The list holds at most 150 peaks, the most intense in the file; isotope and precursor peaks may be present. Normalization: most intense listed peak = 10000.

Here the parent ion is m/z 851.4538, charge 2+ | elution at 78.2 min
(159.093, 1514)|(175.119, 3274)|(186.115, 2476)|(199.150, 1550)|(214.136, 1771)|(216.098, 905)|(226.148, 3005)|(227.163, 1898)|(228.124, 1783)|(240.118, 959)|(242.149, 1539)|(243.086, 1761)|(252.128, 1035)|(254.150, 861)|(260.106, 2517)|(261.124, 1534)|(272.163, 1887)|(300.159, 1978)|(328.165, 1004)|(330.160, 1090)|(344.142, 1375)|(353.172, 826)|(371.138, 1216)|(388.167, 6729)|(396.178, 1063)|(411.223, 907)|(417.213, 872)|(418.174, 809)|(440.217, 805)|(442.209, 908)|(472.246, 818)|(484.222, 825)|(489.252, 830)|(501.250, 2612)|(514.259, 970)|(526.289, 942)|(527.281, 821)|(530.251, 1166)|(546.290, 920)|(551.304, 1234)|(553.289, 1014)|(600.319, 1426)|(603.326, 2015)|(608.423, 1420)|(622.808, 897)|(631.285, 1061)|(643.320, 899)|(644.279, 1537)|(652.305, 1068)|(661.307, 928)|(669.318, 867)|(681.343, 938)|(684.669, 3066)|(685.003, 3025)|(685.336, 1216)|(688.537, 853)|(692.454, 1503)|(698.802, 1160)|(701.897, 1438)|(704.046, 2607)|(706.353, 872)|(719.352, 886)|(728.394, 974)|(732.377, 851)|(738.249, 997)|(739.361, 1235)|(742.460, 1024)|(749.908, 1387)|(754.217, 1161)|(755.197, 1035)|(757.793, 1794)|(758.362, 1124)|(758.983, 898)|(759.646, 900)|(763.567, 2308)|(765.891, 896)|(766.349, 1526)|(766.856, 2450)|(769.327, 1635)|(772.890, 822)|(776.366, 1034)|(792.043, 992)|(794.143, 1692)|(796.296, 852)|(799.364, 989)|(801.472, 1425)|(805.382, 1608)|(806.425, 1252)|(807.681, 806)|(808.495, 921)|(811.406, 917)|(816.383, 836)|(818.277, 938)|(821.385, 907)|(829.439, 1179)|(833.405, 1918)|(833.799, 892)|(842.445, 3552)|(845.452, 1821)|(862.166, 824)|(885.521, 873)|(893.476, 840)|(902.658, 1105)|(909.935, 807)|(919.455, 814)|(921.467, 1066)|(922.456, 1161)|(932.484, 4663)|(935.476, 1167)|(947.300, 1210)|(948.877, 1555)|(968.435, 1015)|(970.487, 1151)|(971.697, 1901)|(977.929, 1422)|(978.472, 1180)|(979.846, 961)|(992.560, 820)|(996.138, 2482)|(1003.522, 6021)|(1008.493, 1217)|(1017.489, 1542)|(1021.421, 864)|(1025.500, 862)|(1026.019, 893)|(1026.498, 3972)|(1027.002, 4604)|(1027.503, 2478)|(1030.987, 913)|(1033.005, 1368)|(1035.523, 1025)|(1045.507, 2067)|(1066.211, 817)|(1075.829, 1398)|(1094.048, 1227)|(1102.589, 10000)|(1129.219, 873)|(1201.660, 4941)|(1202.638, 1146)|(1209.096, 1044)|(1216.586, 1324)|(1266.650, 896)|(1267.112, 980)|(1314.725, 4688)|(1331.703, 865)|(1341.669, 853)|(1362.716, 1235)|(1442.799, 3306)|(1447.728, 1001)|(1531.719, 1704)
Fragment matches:
imm W: 159.093
y1: 175.119
b2: 260.106
b3-17: 371.138
b3: 388.167
b4-17: 484.222
b4: 501.250
b5: 600.319
y4: 603.326
prec-18(2+): 842.445
y6: 845.452
y7: 932.484
y8: 1003.522
y9: 1102.589
y10: 1201.660
y12: 1442.799
Proposed peptides:
- MQQLVVASELELWR (confidence 99%)
Formula: C76H124N20O22S | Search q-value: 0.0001 | Protein's organism: Toxoplasma gondii | Precursor neutral mass: 1700.893 Da

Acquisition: The sample was taken from Toxoplasma gondii ME49. Proximity-labelling proteomics in Toxoplasma gondii to map protein neighbourhoods of the inner conoid. CF5-TurboID samples were compared with cytosolic TurboID controls, and N- and C-terminal ICAT TurboID fusions were compared with matching controls, with two to three biological replicates each. Sample conditions: extract: streptavidin enrichment of biotinylated proteins, in-gel tryptic digest. Peptides were produced with trypsin as the protease.